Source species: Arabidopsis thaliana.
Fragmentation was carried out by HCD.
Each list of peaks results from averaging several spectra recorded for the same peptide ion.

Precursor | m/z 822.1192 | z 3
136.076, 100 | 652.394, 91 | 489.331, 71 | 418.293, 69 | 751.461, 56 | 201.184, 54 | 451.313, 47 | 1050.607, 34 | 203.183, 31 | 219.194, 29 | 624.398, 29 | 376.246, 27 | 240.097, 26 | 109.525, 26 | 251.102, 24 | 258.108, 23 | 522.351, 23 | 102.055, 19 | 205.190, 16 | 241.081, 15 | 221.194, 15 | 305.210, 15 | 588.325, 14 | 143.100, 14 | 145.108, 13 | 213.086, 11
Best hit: [iTRAQ8plex]-LAYVALDYEQELETAK[iTRAQ8plex]
Probability correct: 90%
Other possibilities: none in contention
Elemental formula: C98[13C]14H178N24[15N]2O35
Bond coverage: 7 of 15
Source protein: Actin-7 (ACT7, P53492)
Protein positions: 218-233
Identified fragments:
y1 451.313
y2 522.351
b1 418.293
b2 489.331
b3 652.394
b4 751.461
b7 1050.607
a3 624.398
int. EQ-H2O 240.097
int. EQ 258.108
imm E 102.055
imm Y 136.076
intact tag 305.210